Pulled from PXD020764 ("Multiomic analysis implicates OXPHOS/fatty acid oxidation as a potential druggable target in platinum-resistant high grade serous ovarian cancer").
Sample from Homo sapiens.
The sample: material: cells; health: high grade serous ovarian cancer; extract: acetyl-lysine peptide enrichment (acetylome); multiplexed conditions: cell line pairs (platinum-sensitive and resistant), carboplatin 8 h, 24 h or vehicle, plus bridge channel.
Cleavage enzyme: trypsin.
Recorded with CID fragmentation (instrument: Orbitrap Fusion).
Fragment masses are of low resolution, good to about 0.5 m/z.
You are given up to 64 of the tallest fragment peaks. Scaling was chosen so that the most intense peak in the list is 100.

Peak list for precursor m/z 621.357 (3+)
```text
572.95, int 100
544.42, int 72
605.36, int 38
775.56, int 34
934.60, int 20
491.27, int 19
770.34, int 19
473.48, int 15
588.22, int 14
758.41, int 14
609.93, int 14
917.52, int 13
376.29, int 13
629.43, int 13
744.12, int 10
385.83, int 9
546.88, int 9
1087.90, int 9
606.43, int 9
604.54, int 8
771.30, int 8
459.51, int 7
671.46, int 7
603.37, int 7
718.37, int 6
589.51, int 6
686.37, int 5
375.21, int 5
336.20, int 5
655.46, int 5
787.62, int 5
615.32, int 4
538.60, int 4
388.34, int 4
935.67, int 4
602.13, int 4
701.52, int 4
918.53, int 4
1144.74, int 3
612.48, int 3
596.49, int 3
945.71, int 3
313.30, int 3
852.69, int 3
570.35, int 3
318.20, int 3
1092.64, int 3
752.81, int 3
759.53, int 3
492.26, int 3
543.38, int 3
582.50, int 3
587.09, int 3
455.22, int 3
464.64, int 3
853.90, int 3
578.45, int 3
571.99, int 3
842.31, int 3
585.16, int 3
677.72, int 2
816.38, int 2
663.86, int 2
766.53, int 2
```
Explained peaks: y1 (376.29); b5^2 (385.83); y6^2 (473.48); y2 (491.27); y2+i (492.26); b3 (543.38); b7^2 (544.42); y7^2 (546.88); b8^2 (572.95); y3-17 or y8-17^2 (588.22); y8^2 (596.49); y3 (605.36); y3+i (606.43); b9^2 (629.43); b4 (671.46); b10^2 (686.37); y4 (718.37); b11^2 (744.12); y5-17 (758.41); y5-17+i (759.53); b5 (770.34); b5+i (771.30); y5 (775.56); b6 (917.52); b6+i (918.53); y6 (945.71); y7 (1092.64); b8 (1144.74)
Call: [+229.1629]-GQQQVFK[+42.0106]GLNDK[+229.1629] (very strong)
Modifications: a TMT 6/10/11-plex tag on the N-terminus, acetylation on K7 and a TMT 6/10/11-plex tag on K12 | Molecular formula: C77[13C]8H138N20[15N]2O24 | Calculated monoisotopic mass: 1861.0463 Da | Share of listed intensity explained: 73% | Observed mass: 1861.049 Da | Order not fixed by the main ion series: G1-Q3